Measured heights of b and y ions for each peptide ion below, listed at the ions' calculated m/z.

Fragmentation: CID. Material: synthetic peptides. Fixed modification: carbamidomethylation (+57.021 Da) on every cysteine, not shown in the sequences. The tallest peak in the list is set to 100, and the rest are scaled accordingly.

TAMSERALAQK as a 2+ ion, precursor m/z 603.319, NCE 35
- peak 173.092 3 b(2)
- peak 265.668 1 y(5)++
- peak 275.171 11 y(2)
- peak 304.133 5 b(3)
- peak 343.719 1 y(6)++
- peak 346.208 37 y(3)
- peak 374.176 1 b(7)++
- peak 391.165 2 b(4)
- peak 408.240 3 y(7)++
- peak 430.718 2 b(8)++
- peak 451.756 17 y(8)++
- peak 459.293 12 y(4)
- peak 466.237 2 b(9)++
- peak 517.277 90 y(9)++
- peak 520.207 5 b(5)
- peak 530.266 17 b(10)++
- peak 530.330 17 y(5)
- peak 552.795 26 y(10)++
- peak 676.308 13 b(6)
- peak 686.431 24 y(6)
- peak 747.345 12 b(7)
- peak 815.473 7 y(7)
- peak 860.429 82 b(8)
- peak 902.505 28 y(8)
- peak 931.467 100 b(9)
- peak 1033.546 22 y(9)
- peak 1059.525 93 b(10)
- peak 1104.583 1 y(10)

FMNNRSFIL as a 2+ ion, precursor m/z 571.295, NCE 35
- peak 245.186 11 y(2)
- peak 279.116 4 b(2)
- peak 318.197 3 y(5)++
- peak 332.155 1 b(5)++
- peak 375.219 1 y(6)++
- peak 392.254 1 y(3)
- peak 393.159 2 b(3)
- peak 432.240 11 y(7)++
- peak 449.205 13 b(7)++
- peak 479.286 4 y(4)
- peak 505.747 100 b(8)++
- peak 507.202 15 b(4)
- peak 635.388 2 y(5)
- peak 663.303 11 b(5)
- peak 749.430 3 y(6)
- peak 750.335 6 b(6)
- peak 863.473 21 y(7)
- peak 897.404 34 b(7)
- peak 994.514 2 y(8)
- peak 1010.488 11 b(8)

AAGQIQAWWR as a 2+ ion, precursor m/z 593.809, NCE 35
- peak 175.119 3 y(1)
- peak 200.103 1 b(3)
- peak 328.162 7 b(4)
- peak 361.198 19 y(2)
- peak 373.690 1 y(5)++
- peak 430.232 3 y(6)++
- peak 441.246 11 b(5)
- peak 494.262 3 y(7)++
- peak 522.772 18 y(8)++
- peak 547.278 100 y(3)
- peak 558.291 5 y(9)++
- peak 569.304 11 b(6)
- peak 618.315 20 y(4)
- peak 640.341 55 b(7)
- peak 746.373 28 y(5)
- peak 826.421 14 b(8)
- peak 859.457 19 y(6)
- peak 987.516 1 y(7)
- peak 1012.500 8 b(9)
- peak 1044.537 4 y(8)

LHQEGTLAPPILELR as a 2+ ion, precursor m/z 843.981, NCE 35
- peak 251.150 8 b(2)
- peak 288.203 5 y(2)
- peak 379.209 8 b(3)
- peak 390.206 1 b(7)++
- peak 417.246 2 y(3)
- peak 419.263 1 y(7)++
- peak 474.251 1 b(9)++
- peak 508.251 7 b(4)
- peak 511.324 1 y(9)++
- peak 522.777 1 b(10)++
- peak 530.330 6 y(4)
- peak 561.848 1 y(10)++
- peak 565.273 4 b(5)
- peak 579.319 1 b(11)++
- peak 590.358 1 y(11)++
- peak 643.414 2 y(5)
- peak 666.321 12 b(6)
- peak 700.383 1 b(13)++
- peak 718.909 2 y(13)++
- peak 740.466 5 y(6)
- peak 779.405 34 b(7)
- peak 787.438 15 y(14)++
- peak 837.519 100 y(7)
- peak 850.442 25 b(8)
- peak 908.556 57 y(8)
- peak 947.495 1 b(9)
- peak 1021.640 20 y(9)
- peak 1044.547 1 b(10)
- peak 1122.688 8 y(10)
- peak 1157.631 4 b(11)
- peak 1179.710 19 y(11)
- peak 1270.715 2 b(12)
- peak 1308.752 14 y(12)
- peak 1399.758 3 b(13)
- peak 1436.811 19 y(13)
- peak 1512.842 2 b(14)

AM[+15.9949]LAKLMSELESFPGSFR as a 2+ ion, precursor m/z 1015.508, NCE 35
- peak 322.187 2 y(2)
- peak 332.164 7 b(3)
- peak 403.201 12 b(4)
- peak 409.219 3 y(3)
- peak 466.241 6 y(4)
- peak 496.251 7 b(9)++
- peak 520.264 2 y(9)++
- peak 531.296 5 b(5)
- peak 563.294 100 y(5)
- peak 617.315 5 b(11)++
- peak 644.380 14 b(6)
- peak 660.831 6 b(12)++
- peak 693.822 5 y(12)++
- peak 710.362 30 y(6)
- peak 734.365 13 b(13)++
- peak 750.364 3 y(13)++
- peak 775.420 23 b(7)
- peak 797.394 54 y(7)
- peak 811.402 6 b(15)++
- peak 814.411 19 y(14)++
- peak 849.930 16 y(15)++
- peak 862.453 10 b(8)
- peak 906.472 22 y(16)++
- peak 926.437 42 y(8)
- peak 928.452 22 b(17)++
- peak 979.989 21 y(17)++
- peak 991.495 28 b(9)
- peak 1039.521 40 y(9)
- peak 1104.579 13 b(10)
- peak 1168.563 19 y(10)
- peak 1233.622 21 b(11)
- peak 1255.595 69 y(11)
- peak 1320.654 12 b(12)
- peak 1386.636 68 y(12)
- peak 1467.722 30 b(13)
- peak 1499.720 43 y(13)
- peak 1564.775 2 b(14)
- peak 1621.796 3 b(15)
- peak 1627.815 12 y(14)
- peak 1708.828 2 b(16)
- peak 1855.897 4 b(17)

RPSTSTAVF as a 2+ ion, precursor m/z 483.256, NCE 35
- peak 166.086 21 y(1)
- peak 221.624 1 b(4)++
- peak 254.161 1 b(2)
- peak 265.140 8 b(5)++
- peak 265.155 8 y(2)
- peak 315.664 1 b(6)++
- peak 336.192 1 y(3)
- peak 341.193 1 b(3)
- peak 351.182 12 b(7)++
- peak 400.717 100 b(8)++
- peak 437.239 1 y(4)
- peak 442.241 1 b(4)
- peak 524.271 1 y(5)
- peak 529.273 1 b(5)
- peak 625.319 1 y(6)
- peak 630.321 2 b(6)
- peak 701.358 34 b(7)
- peak 712.351 1 y(7)
- peak 800.426 59 b(8)
- peak 809.404 1 y(8)

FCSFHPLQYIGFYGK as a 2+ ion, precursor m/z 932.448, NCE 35
- peak 308.106 1 b(2)
- peak 367.198 4 y(3)
- peak 395.138 2 b(3)
- peak 424.221 1 y(7)++
- peak 445.205 1 b(7)++
- peak 488.250 1 y(8)++
- peak 509.234 1 b(8)++
- peak 514.266 4 y(4)
- peak 542.207 4 b(4)
- peak 571.287 12 y(5)
- peak 590.766 2 b(9)++
- peak 593.319 1 y(10)++
- peak 647.308 1 b(10)++
- peak 661.848 6 y(11)++
- peak 675.819 3 b(11)++
- peak 679.266 32 b(5)
- peak 684.372 6 y(6)
- peak 735.382 3 y(12)++
- peak 749.353 1 b(12)++
- peak 776.318 2 b(6)
- peak 778.898 10 y(13)++
- peak 847.435 11 y(7)
- peak 858.914 5 y(14)++
- peak 859.395 3 b(14)++
- peak 889.403 12 b(7)
- peak 975.493 5 y(8)
- peak 1017.461 8 b(8)
- peak 1088.578 5 y(9)
- peak 1180.524 13 b(9)
- peak 1185.630 100 y(10)
- peak 1293.609 17 b(10)
- peak 1322.689 20 y(11)
- peak 1350.630 6 b(11)
- peak 1469.758 2 y(12)
- peak 1497.698 13 b(12)
- peak 1556.790 4 y(13)
- peak 1660.762 5 b(13)
- peak 1716.820 1 y(14)
- peak 1717.783 4 b(14)